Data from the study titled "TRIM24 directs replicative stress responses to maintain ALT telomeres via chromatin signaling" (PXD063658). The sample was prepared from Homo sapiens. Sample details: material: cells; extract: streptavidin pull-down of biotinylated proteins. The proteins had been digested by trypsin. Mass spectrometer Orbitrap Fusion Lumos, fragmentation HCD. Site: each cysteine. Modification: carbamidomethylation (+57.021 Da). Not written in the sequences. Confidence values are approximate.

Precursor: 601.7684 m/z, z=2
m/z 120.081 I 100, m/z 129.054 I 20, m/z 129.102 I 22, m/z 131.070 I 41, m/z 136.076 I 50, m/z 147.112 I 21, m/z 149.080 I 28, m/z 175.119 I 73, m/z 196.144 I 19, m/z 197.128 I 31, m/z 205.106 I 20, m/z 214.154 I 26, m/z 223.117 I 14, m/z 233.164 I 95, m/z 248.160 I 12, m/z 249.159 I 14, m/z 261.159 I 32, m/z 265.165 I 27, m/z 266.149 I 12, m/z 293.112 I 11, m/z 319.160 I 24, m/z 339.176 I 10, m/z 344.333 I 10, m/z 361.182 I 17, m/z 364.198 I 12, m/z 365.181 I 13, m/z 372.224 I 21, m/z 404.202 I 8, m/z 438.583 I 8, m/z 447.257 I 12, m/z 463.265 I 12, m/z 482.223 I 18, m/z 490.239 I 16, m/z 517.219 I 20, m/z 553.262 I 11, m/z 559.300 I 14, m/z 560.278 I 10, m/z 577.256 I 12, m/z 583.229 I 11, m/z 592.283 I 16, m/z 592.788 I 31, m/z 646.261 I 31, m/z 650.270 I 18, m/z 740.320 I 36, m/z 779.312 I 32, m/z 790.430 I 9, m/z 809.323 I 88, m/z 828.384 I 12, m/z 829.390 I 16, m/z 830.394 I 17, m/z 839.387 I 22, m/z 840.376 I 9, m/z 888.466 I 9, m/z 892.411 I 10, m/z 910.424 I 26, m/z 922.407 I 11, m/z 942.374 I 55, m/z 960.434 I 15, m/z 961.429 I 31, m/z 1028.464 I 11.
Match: FLYECPW(+31.99)R - 0.90
Modifications: dioxidation on W7; Precursor error: -0.3 ppm; Share of listed intensity explained: 34%; Bond coverage: 5 of 7; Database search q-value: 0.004; Protein: Pyruvate carboxylase, mitochondrial (PC, P11498); Taxon: Homo sapiens
Annotation: 120.08 [immonium F], 136.08 [immonium Y], 175.12 [y1], 233.16 [a2], 261.16 [b2], 490.24 [y3], 553.26 [b4], 650.27 [y4], 779.31 [y5], 942.37 [y6]